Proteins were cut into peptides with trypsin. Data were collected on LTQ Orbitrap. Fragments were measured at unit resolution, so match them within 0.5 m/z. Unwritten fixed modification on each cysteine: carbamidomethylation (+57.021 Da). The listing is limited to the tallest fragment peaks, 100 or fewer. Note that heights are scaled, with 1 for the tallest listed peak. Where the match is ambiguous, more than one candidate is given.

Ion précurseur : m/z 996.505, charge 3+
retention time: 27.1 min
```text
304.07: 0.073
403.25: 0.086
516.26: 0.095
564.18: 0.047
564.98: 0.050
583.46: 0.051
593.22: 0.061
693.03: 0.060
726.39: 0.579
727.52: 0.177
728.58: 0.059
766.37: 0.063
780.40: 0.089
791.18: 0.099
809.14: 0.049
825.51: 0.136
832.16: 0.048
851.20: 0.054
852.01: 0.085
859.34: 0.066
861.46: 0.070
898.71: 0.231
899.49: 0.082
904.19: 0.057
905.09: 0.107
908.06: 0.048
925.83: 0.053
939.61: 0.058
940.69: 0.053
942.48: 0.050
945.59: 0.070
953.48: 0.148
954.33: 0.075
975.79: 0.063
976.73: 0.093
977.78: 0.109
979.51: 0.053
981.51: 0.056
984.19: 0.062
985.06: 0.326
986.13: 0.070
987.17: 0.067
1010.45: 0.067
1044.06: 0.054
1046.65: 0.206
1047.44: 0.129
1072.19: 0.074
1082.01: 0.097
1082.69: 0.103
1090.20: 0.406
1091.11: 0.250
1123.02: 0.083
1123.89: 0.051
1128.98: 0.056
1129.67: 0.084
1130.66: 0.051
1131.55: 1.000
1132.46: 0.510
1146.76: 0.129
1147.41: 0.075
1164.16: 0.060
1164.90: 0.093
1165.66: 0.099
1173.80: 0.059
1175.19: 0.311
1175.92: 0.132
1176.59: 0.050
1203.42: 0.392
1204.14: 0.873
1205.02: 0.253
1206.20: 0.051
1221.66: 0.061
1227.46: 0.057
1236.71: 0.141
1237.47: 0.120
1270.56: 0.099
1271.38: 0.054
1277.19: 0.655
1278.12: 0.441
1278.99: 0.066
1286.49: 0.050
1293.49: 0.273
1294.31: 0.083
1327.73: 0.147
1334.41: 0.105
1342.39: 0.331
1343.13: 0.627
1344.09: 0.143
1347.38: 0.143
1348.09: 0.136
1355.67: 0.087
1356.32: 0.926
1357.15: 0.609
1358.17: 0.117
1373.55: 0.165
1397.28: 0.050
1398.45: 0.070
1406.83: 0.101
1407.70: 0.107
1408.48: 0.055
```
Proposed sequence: DVDLFNKPEDIAVM(+15.99)NPYGQVPILVER
Chance of being right: 85%
Alternatives: another sequence or form (15%)
PTMs: oxidation on M14; Explained intensity: 26%; Protein match: Glutathione S-transferase (sspA, A0A1C0XLD8); Measured neutral mass: 2986.493 Da; Order not fixed by the main ion series: D1-I11, A12-V13, P21-I22
Marked peaks: y2 = 304.07 | y3 = 403.25 | y4 = 516.26 | y12++ = 693.03 | y6 = 726.39 | y6 isotope = 727.52 | y13++ = 766.37 | y7 = 825.51 | b15++ = 859.34 | y8 = 953.48 | y8 isotope = 954.33 | y9 = 1010.45 | b19++ = 1082.01 | b20++ = 1131.55 | y10 = 1173.80 | b22++ = 1236.71 | y11 = 1270.56 | y11 isotope = 1271.38 | b11 = 1286.49 | b23++ = 1293.49 | b24++ = 1343.13 | b25++ = 1407.70